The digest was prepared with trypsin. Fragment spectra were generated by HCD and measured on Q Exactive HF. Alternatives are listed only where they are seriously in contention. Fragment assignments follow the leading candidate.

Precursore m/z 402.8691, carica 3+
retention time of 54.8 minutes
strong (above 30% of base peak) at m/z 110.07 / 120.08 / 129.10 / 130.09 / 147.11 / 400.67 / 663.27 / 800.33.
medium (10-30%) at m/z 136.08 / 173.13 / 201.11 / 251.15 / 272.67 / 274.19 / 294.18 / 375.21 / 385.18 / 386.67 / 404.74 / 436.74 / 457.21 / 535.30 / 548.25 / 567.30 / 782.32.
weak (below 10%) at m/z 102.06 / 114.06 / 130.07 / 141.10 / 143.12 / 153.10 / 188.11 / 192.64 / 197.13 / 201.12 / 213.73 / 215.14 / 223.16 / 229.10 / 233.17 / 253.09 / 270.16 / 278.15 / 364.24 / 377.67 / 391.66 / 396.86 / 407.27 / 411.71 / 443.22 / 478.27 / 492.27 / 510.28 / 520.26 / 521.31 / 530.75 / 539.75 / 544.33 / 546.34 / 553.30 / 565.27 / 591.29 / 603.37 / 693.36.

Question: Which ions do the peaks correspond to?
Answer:
147.11	y1
294.18	y2
407.27	y3
544.33	y4
272.67	y4++
411.71	y6++
114.06	b1
270.16	b2
385.18	b3
663.27	b5
800.33	b6
400.67	b6++
457.21	b7++
530.75	b8++
129.10	y1-H2O
130.09	y1-NH3
782.32	b6-H2O
391.66	b6-H2O++
396.86	p-H2O+++
223.16	int HL-CO
251.15	int HL
253.09	int DH
110.07	imm(H)
120.08	imm(F)
136.08	imm(Y)

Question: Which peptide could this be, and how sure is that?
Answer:
* (ac)-ARDYDHLFK | near certain

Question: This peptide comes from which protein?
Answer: Ras-related protein Rab-35 (Rab35, Q6PHN9), residues 2 to 10.